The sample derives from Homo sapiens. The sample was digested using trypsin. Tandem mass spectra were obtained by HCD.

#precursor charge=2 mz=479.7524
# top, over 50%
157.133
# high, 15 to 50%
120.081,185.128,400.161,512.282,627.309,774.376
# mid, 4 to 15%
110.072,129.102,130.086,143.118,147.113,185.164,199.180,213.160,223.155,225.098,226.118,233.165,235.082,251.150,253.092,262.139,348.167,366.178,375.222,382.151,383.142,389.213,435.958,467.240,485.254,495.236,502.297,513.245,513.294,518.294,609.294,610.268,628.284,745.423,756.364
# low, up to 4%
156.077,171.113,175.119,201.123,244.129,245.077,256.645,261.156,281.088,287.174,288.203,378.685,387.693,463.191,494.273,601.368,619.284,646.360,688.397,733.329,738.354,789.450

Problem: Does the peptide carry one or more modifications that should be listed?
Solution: Yes, specifically deamidation on N4.

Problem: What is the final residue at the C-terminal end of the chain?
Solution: The residue is lysine (K).

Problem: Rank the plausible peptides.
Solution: ALFN[Deamidated]HIDK, 99%

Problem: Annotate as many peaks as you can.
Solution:
| m/z | ion |
|---|---|
| 147.113 | y_1+ |
| 262.139 | y_2+ |
| 375.222 | y_3+ |
| 512.282 | y_4+ |
| 256.645 | y_4++ |
| 627.309 | y_5+ |
| 774.376 | y_6+ |
| 387.693 | y_6++ |
| 185.128 | b_2+ |
| 129.102 | y_1-H2O+ |
| 130.086 | y_1-NH3+ |
| 244.129 | y_2-H2O+ |
| 494.273 | y_4-H2O+ |
| 609.294 | y_5-H2O+ |
| 756.364 | y_6-H2O+ |
| 378.685 | y_6-H2O++ |
| 157.133 | a_2+ |
| 223.155 | int. HI-CO |
| 225.098 | int. N[Deamidated]H-CO |
| 251.150 | int. HI |
| 253.092 | int. N[Deamidated]H |
| 366.178 | int. N[Deamidated]HI |
| 400.161 | int. FN[Deamidated]H |
| 513.245 | int. LFN[Deamidated]H |
| 110.072 | imm(H) |
| 120.081 | imm(F) |

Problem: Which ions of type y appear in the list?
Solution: y1, y2, y3, y4, y5 and y6.